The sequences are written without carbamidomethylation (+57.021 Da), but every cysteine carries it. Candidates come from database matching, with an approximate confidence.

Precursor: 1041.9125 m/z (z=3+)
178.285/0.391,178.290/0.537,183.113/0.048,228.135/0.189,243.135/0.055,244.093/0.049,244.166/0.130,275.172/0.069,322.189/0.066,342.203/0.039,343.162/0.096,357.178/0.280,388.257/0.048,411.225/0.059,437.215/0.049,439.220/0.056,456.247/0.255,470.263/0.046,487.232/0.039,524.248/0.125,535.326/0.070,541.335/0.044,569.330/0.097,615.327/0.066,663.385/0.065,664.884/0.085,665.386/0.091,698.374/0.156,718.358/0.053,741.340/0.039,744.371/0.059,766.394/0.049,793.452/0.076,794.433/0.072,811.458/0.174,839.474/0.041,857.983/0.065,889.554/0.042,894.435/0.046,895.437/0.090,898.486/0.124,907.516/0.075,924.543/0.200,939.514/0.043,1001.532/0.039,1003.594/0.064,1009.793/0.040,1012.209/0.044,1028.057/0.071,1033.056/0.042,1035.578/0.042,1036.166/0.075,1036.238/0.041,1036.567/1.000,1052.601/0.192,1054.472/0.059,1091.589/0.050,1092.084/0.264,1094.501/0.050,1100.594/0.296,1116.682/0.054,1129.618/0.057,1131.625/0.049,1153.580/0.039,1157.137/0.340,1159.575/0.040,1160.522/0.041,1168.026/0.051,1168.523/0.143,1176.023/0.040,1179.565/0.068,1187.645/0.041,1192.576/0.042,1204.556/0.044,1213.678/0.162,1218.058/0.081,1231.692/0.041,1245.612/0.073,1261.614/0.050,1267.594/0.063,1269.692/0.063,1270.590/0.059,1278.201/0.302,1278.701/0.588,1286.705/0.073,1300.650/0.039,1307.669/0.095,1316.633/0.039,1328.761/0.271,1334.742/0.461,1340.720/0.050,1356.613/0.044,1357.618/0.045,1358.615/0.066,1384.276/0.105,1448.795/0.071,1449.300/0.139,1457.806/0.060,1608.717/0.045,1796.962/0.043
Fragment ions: 228.135 b2 | 243.135 internal IE | 244.093 internal NE | 275.172 y2 | 342.203 internal EVI | 343.162 internal NEV | 357.178 b3 | 388.257 y3 | 439.220 b4-NH3 | 456.247 b4 | 487.232 internal QPAW[Trp->Kynurenin] | 535.326 y4 | 541.335 a5 | 569.330 b5 | 615.327 internal PAW[Trp->Kynurenin]QK | 663.385 y5 | 664.884 y11++ | 665.386 y11++ M+1 | 698.374 b6 | 744.371 internal PAW[Trp->Kynurenin]QKE | 793.452 y13++ | 794.433 b7-NH3 | 811.458 b7 | 889.554 y7 | 898.486 b15++ | 907.516 b8-NH3 | 924.543 b8 | 1003.594 y8 | 1028.057 y17-NH3++ | 1035.578 b9-NH3 | 1036.238 p-NH3+++ | 1036.567 y17++ | 1052.601 b9 | 1091.589 y18-H2O++ | 1092.084 y18-NH3++ | 1100.594 y18++ | 1116.682 y9 | 1157.137 y19++ | 1213.678 y20++ | 1269.692 y21-NH3++ | 1278.201 y21++ | 1278.701 y21++ M+1 | 1328.761 y11 | 1334.742 y22++ | 1384.276 y23++ | 1448.795 y24++ | 1449.300 y24++ M+1 | 1457.806 y12
First choice: LNEVIELLQPAW[Trp->Kynurenin]QKEPDLNLLQFLQK
Probability correct: 85%
Competing matches: another sequence or form (prob. 15%)
Modifications: oxidation to kynurenine on W12; Elemental formula: C144H231N35O42; Calculated mass: 3122.7016 Da; Precursor mass error: +4.5 ppm; Intensity explained: 66%; Cleavages seen: 18 of 25; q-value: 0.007; Taxon: Escherichia coli; Neutral mass: 3122.716 Da; Stretches of unproven order: L1-N2, P10-Q13, P16-D17, Q25-K26

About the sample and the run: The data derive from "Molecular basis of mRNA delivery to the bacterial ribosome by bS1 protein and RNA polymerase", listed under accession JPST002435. Biological source: Escherichia coli. Sample conditions: fraction: peptide SEC fraction 6. The digestion used trypsin. MS2 spectra: HCD, acquired on Orbitrap Fusion Lumos.